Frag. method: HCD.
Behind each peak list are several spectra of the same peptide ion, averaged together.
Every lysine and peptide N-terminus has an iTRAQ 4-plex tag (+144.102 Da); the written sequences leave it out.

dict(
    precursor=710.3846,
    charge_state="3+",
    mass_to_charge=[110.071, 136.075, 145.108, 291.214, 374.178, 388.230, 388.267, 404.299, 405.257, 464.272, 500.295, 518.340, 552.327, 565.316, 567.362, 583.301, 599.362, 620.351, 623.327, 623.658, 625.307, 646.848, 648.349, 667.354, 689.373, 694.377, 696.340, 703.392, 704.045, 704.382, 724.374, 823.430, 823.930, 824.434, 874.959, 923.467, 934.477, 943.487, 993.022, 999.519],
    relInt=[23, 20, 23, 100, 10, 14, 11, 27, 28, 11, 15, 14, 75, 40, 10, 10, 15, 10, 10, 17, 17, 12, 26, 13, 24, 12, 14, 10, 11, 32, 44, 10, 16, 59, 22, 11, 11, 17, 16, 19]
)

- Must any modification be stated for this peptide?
  Negative.

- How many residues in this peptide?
  The peptide has 14 residues.

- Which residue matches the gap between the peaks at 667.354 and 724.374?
  It works out to 57.020, which fits glycine (G) (residue mass 57.021).

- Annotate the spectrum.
  291.21,y1
405.26,y2
552.33,y3
667.35,y4
724.37,y5
694.38,y9(2+)
824.43,y11(2+)
874.96,y12(2+)
943.49,y13(2+)
565.32,b7(2+)
646.85,b8(2+)
703.39,b9(2+)
388.23,y2-NH3
934.48,y13-H2O(2+)
464.27,b3-H2O
704.38,precursor-H2O(3+)
648.35,int. PYKD
110.07,imm. H
136.08,imm. Y
145.11,whole tag

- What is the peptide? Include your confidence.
  VHTPYKDYLGDFNK
Conf.: secure, 99%
Next best: none in contention

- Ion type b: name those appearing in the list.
  b7, b8 and b9.

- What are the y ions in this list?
  y1, y2, y3, y4, y5, y9, y11, y12 and y13.

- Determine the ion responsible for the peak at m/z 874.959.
  The peak at m/z 874.959 is assigned to y12(2+), which represents the last 12 residues (TPYKDYLGDFNK), charge 2+.